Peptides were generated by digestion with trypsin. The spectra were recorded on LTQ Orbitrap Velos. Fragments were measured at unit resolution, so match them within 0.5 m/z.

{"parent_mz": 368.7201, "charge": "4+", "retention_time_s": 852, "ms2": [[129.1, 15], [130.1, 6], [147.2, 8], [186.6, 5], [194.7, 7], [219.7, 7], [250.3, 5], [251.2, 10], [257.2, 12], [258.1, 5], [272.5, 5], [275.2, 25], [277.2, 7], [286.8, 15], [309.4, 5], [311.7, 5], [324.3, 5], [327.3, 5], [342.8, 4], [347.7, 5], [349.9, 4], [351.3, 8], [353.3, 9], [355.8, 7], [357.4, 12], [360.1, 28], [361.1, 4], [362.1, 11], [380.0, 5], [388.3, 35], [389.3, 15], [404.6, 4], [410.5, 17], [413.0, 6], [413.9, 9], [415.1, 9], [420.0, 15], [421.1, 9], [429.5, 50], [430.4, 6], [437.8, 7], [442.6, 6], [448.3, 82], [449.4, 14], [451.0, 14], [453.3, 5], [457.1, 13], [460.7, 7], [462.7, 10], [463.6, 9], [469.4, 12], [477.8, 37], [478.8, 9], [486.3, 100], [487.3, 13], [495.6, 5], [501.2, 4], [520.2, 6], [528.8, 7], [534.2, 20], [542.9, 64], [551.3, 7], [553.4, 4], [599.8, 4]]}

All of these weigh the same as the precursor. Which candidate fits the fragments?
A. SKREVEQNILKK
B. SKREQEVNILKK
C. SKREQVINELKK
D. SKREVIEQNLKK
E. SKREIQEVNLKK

SKREQEVNILKK, labeled B. For the b and y ions, the match counts are 19 for A, 21 for B, 19 for C, 19 for D and 19 for E.

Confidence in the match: 99%
Fragment annotation: 147.2 [y1+ +K], 275.2 [y2+ +K], 388.3 [y3+ +L], 429.5 [b7++], 286.8 [b7+++], 542.9 [b9++ +NI], 129.1 [y1-H2O+], 257.2 [y2-H2O+], 251.2 [b4++ or y4++], 486.3 [y8++ or b8++]